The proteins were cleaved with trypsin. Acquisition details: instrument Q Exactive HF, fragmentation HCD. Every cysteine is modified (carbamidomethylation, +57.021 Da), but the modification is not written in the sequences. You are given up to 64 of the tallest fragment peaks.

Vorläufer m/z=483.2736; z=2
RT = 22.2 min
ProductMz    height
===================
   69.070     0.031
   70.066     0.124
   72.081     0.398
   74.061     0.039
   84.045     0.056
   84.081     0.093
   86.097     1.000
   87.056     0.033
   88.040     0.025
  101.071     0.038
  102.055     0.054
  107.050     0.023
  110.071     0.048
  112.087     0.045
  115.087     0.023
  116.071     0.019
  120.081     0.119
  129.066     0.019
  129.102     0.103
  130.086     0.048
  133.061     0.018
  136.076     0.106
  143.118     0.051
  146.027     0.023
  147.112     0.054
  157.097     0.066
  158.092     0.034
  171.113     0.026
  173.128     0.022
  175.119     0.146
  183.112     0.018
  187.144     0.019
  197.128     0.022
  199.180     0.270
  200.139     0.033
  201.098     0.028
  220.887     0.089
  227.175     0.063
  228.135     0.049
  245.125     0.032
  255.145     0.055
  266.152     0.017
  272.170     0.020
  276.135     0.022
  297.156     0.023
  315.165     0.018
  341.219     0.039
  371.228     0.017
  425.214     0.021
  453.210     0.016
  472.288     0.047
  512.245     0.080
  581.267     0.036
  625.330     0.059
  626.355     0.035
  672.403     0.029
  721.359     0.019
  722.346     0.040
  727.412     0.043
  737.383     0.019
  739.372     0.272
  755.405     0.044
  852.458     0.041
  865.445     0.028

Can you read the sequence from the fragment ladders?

Precursor at m/z 483.2736 and 2+, hence neutral mass 964.533 Da.

The y series is read from the C-terminus and starts from water plus a proton (19.018):
y1 175.119: +156.101 = R
y3 425.214: +250.095 = a gap that fits S + Y (order open)
y4 512.245: +87.031 = S
y5 625.330: +113.085 = L/I
y6 739.372: +114.042 = N
y7 852.458: +113.086 = L/I
End of the y ladder to MH+: 113.08 = L/I

b series (read from the N-terminus; start 1.007, a proton):
b2 227.175: +226.168 = possibly L/I + L/I
b3 341.219: +114.044 = N

So far the sequence reads LLNLS{250.095}R, with masses in place of the unread parts. L stands for leucine or isoleucine, which have the same mass.

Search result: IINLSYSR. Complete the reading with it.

Gap 250.095 -> YS (250.095)
Total: 964.534 Da calculated, 964.533 Da from the precursor.

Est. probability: 99%
Annotation: 175.12 y1, 425.21 y3, 512.25 y4, 625.33 y5, 739.37 y6, 852.46 y7, 227.18 b2, 341.22 b3, 158.09 y1-NH3, 245.13 y2-NH3, 721.36 y6-H2O, 722.35 y6-NH3, 199.18 a2, 200.14 int. IN-CO, 228.14 int. IN, 297.16 int. NLS-H2O, 315.17 int. NLS, 86.10 L/I immonium, 87.06 N immonium, 112.09 R-NH3 immonium, 136.08 Y immonium